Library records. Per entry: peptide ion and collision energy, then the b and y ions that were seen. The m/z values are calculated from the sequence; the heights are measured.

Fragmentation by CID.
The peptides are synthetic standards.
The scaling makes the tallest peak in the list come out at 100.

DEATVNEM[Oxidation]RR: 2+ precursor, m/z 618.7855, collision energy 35
175.119 2 y1
245.077 12 b2
316.114 9 b3
331.220 2 y2
361.174 5 y5(2+)
417.162 11 b4
461.232 4 y7(2+)
478.255 19 y3
496.751 34 y8(2+)
516.230 9 b5
561.272 100 y9(2+)
607.298 34 y4
630.273 2 b6
820.409 4 y6
906.351 1 b8
921.457 4 y7
992.494 3 y8
1062.452 14 b9

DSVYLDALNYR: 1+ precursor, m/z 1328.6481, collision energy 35
452.225 1 y3
465.198 1 b4
565.309 2 y4
578.282 1 b5
636.346 81 y5
693.309 1 b6
751.373 3 y6
764.346 2 b7
864.457 1 y7
877.430 1 b8
991.473 1 b9
1027.521 2 y8
1126.589 3 y9
1154.536 2 b10
1213.621 100 y10

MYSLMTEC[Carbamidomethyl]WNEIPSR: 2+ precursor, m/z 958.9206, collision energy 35
295.111 1 b2
359.204 76 y3
382.143 2 b3
451.230 1 y7(2+)
472.288 23 y4
495.227 1 b4
531.245 1 y8(2+)
601.330 7 y5
626.268 3 b5
646.290 1 y10(2+)
711.811 1 y11(2+)
715.373 17 y6
727.315 2 b6
768.353 2 y12(2+)
811.869 4 y13(2+)
856.358 4 b7
893.400 1 y14(2+)
901.453 12 y7
1016.389 3 b8
1061.483 29 y8
1190.526 19 y9
1202.468 5 b9
1291.574 35 y10
1316.511 4 b10
1422.614 14 y11
1445.553 23 b11
1535.698 3 y12
1558.637 100 b12
1622.730 3 y13
1655.690 1 b13
1742.722 2 b14
1785.793 1 y14

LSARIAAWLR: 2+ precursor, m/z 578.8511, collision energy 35
175.119 32 y1
201.123 10 b2
271.176 16 b5(2+)
272.160 4 b3
288.203 12 y2
342.214 4 b7(2+)
365.224 2 y6(2+)
428.262 27 b4
435.253 14 b8(2+)
443.275 14 y7(2+)
474.282 27 y3
478.793 24 y8(2+)
491.795 13 b9(2+)
522.309 35 y9(2+)
541.346 12 b5
545.319 40 y4
612.383 17 b6
616.357 67 y5
683.420 40 b7
729.441 94 y6
869.499 90 b8
885.542 2 y7
956.579 5 y8
982.583 100 b9
1043.611 2 y9

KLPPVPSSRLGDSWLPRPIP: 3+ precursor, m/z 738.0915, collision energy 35
229.155 1 y2
242.186 1 b2
268.184 1 b5(2+)
290.184 1 y5(2+)
326.207 1 y3
339.239 1 b3
346.726 1 y6(2+)
360.226 1 b7(2+)
436.292 1 b4
482.309 1 y4
483.282 1 y8(2+)
535.360 2 b5
538.335 1 b10(2+)
569.306 1 y10(2+)
579.361 3 y5
624.359 4 b12(2+)
625.848 7 y11(2+)
632.413 1 b6
667.875 2 b13(2+)
692.445 5 y6
703.899 5 y12(2+)
719.445 7 b7
747.415 1 y13(2+)
806.477 1 b8
817.457 4 b15(2+)
839.457 28 y15(2+)
865.983 1 b16(2+)
878.525 2 y7
888.991 4 y16(2+)
937.518 41 y17(2+)
944.034 2 b17(2+)
962.578 1 b9
965.557 12 y8
986.044 100 y18(2+)
992.560 2 b18(2+)
1042.586 23 y19(2+)
1049.102 4 b19(2+)
1075.662 1 b10
1080.584 1 y9
1132.684 1 b11
1137.605 1 y10
1247.711 1 b12
1250.689 1 y11
1334.743 1 b13
1406.790 1 y12
1493.822 1 y13

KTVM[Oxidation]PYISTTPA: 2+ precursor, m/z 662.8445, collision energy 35
187.108 6 y2
288.155 3 y3
329.218 1 b3
389.203 1 y4
425.231 1 b7(2+)
476.235 16 y5
476.254 16 b4
519.270 1 b9(2+)
569.794 12 b10(2+)
573.307 2 b5
589.319 2 y6
618.321 9 b11(2+)
736.370 2 b6
752.383 1 y7
849.435 33 y8
849.454 33 b7
936.486 2 b8
996.471 1 y9
1037.534 7 b9
1095.539 1 y10
1138.581 100 b10
1196.587 1 y11

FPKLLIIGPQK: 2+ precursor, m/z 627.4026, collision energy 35
245.128 4 b2
275.171 1 y2
300.199 1 b5(2+)
328.211 1 y6(2+)
356.741 1 b6(2+)
372.224 8 y3
373.223 8 b3
384.753 1 y7(2+)
413.283 1 b7(2+)
429.246 32 y4
441.295 1 y8(2+)
441.794 1 b8(2+)
486.307 17 b4
490.321 1 b9(2+)
505.342 100 y9(2+)
542.330 20 y5
553.868 38 y10(2+)
599.392 13 b5
655.414 22 y6
712.476 13 b6
768.498 40 y7
825.560 26 b7
881.582 36 y8
882.581 23 b8
979.634 1 b9
1009.677 16 y9
1106.730 1 y10
1107.693 6 b10

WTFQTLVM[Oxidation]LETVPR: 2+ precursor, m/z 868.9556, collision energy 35
272.172 56 y2
288.134 5 b2
371.240 26 y3
431.229 3 y7(2+)
435.203 2 b3
472.288 55 y4
480.763 1 y8(2+)
537.305 1 y9(2+)
563.261 12 b4
601.330 46 y5
651.858 5 y11(2+)
664.309 9 b5
714.414 36 y6
725.392 30 y12(2+)
775.916 3 y13(2+)
777.393 23 b6
861.450 49 y7
876.461 5 b7
960.518 100 y8
1023.497 11 b8
1073.602 46 y9
1136.581 16 b9
1174.650 56 y10
1265.623 31 b10
1302.709 23 y11
1366.671 18 b11
1449.777 10 y12
1465.740 44 b12
1550.825 1 y13
1562.792 3 b13